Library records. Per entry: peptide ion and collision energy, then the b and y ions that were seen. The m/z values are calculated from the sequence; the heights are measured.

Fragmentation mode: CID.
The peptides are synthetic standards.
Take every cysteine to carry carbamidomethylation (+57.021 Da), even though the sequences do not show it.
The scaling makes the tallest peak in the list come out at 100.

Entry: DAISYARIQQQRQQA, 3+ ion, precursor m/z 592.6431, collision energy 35
187.071 5 b2
218.114 1 y2
300.155 14 b3
346.172 1 y3
379.699 1 y6²⁺
387.187 6 b4
389.198 1 b7²⁺
443.728 1 y7²⁺
445.740 1 b8²⁺
500.270 5 y8²⁺
502.273 3 y4
509.769 4 b9²⁺
550.251 4 b5
573.799 5 b10²⁺
578.321 6 y9²⁺
613.839 18 y10²⁺
621.288 2 b6
630.332 2 y5
637.828 2 b11²⁺
695.371 36 y11²⁺
715.879 9 b12²⁺
738.887 100 y12²⁺
758.390 5 y6
777.389 1 b7
779.908 14 b13²⁺
795.429 42 y13²⁺
843.937 15 b14²⁺
886.449 1 y7
890.473 1 b8
999.533 1 y8
1018.532 1 b9
1146.590 1 b10
1226.671 1 y10
1389.735 1 y11
1430.750 1 b12

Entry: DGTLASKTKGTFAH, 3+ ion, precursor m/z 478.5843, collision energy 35
156.077 14 y1
173.056 2 b2
227.114 3 y2
238.119 2 y4²⁺
266.629 1 y5²⁺
274.103 26 b3
330.677 3 y6²⁺
337.179 1 b7²⁺
374.182 2 y3
381.201 8 y7²⁺
387.187 11 b4
387.703 11 b8²⁺
445.248 9 y8²⁺
458.225 13 b5
480.261 1 b10²⁺
488.764 34 y9²⁺
524.283 100 y10²⁺
530.785 1 b11²⁺
532.251 29 y5
545.257 4 b6
580.825 82 y11²⁺
604.320 1 b12²⁺
631.349 35 y12²⁺
639.838 7 b13²⁺
660.346 8 y6
673.352 2 b7
761.394 6 y7
774.399 3 b8
889.489 1 y8
902.494 1 b9
976.521 1 y9
1047.558 1 y10
1160.642 1 y11

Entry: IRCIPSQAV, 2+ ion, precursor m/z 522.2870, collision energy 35
189.123 6 y2
270.192 2 b2
272.157 1 b4²⁺
317.182 1 y3
320.684 1 b5²⁺
364.200 1 b6²⁺
404.214 2 y4
428.229 8 b7²⁺
430.223 2 b3
463.747 100 b8²⁺
501.267 49 y5
543.307 55 b4
614.351 1 y6
640.360 2 b5
727.392 3 b6
774.381 2 y7
855.451 17 b7
926.488 5 b8
930.483 1 y8

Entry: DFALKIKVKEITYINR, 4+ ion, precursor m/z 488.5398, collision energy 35
145.085 1 y2²⁺
175.119 20 y1
201.627 13 y3²⁺
263.103 47 b2
283.158 15 y4²⁺
288.163 5 b5²⁺
289.162 52 y2
334.140 19 b3
344.705 2 b6²⁺
346.198 1 y8³⁺
348.559 2 b9³⁺
379.221 2 y9³⁺
390.224 4 y6²⁺
391.573 10 b10³⁺
402.246 97 y3
408.753 4 b7²⁺
429.267 8 b11³⁺
447.224 4 b4
454.745 26 y7²⁺
458.287 8 b8²⁺
462.950 13 b12³⁺
502.312 25 y12³⁺
517.304 11 b13³⁺
518.793 8 y8²⁺
522.334 7 b9²⁺
554.999 11 b14³⁺
565.309 100 y4
568.327 18 y9²⁺
575.319 9 b5
586.856 8 b10²⁺
593.013 3 b15³⁺
612.708 31 y15³⁺
632.375 15 y10²⁺
643.398 22 b11²⁺
666.357 27 y5
688.917 18 y11²⁺
693.921 44 b12²⁺
752.964 8 y12²⁺
775.453 52 b13²⁺
779.441 5 y6
809.506 1 y13²⁺
816.498 1 b7
831.995 2 b14²⁺
889.017 1 b15²⁺
908.484 4 y7
915.566 1 b8
918.559 1 y15²⁺
1036.579 1 y8
1043.661 1 b9
1135.647 1 y9
1172.704 1 b10
1386.836 1 b12

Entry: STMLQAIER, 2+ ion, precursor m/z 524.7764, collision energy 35
175.119 24 y1
189.087 10 b2
304.162 53 y2
308.674 2 y5²⁺
320.127 24 b3
365.216 2 y6²⁺
417.246 66 y3
430.737 67 y7²⁺
433.212 47 b4
481.260 19 y8²⁺
488.283 81 y4
561.270 24 b5
616.341 100 y5
632.307 24 b6
729.425 67 y6
745.391 26 b7
860.466 49 y7
874.434 27 b8

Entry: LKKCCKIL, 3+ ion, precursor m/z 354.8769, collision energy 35
132.102 5 y1
185.644 1 b3²⁺
187.144 1 y3²⁺
242.186 3 b2
245.186 2 y2
265.660 1 b4²⁺
267.159 1 y4²⁺
345.675 2 b5²⁺
347.175 1 y5²⁺
370.281 1 b3
373.281 1 y3
409.722 18 b6²⁺
411.222 23 y6²⁺
466.264 36 b7²⁺
475.270 100 y7²⁺
530.312 1 b4
533.312 1 y4
690.343 2 b5
693.342 1 y5
818.438 1 b6
821.437 1 y6

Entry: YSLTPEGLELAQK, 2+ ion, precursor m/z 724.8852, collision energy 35
251.103 2 b2
275.171 1 y2
346.208 8 y3
364.187 1 b3
459.293 3 y4
465.234 20 b4
492.772 11 y9²⁺
543.295 5 y10²⁺
562.287 1 b5
588.335 4 y5
599.838 3 y11²⁺
643.354 1 y12²⁺
691.330 2 b6
701.419 1 y6
748.351 1 b7
758.441 4 y7
861.435 2 b8
887.483 2 y8
984.536 100 y9
990.478 2 b9
1085.584 15 y10
1103.562 2 b10
1174.599 1 b11
1198.668 4 y11
1285.700 1 y12
1302.658 2 b12

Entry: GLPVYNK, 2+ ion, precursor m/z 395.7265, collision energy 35
147.113 1 y1
171.113 26 b2
261.156 1 y2
262.147 1 y4²⁺
268.166 1 b3
367.216 3 y6²⁺
367.234 3 b4
424.219 5 y3
523.287 4 y4
530.297 1 b5
620.340 100 y5
644.340 1 b6

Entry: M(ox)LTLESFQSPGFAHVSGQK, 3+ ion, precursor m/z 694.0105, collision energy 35
261.127 16 b2
275.171 1 y2
328.180 1 y6²⁺
332.193 1 y3
362.174 5 b3
419.225 4 y4
465.743 1 y9²⁺
475.258 3 b4
514.270 15 y10²⁺
518.293 2 y5
557.786 16 y11²⁺
604.301 7 b5
621.815 8 y12²⁺
655.352 4 y6
726.389 3 y7
738.865 35 y14²⁺
781.869 1 b14²⁺
831.403 1 b15²⁺
838.401 2 b7
859.928 58 y16²⁺
873.458 1 y8
874.919 2 b16²⁺
903.430 1 b17²⁺
910.452 100 y17²⁺
930.479 2 y9
966.460 4 b8
966.994 4 y18²⁺
967.459 5 b18²⁺
1027.532 9 y10
1053.492 2 b9
1114.564 4 y11
1207.566 1 b11
1242.623 1 y12
1354.635 1 b12
1425.672 1 b13
1476.723 1 y14
1562.731 1 b14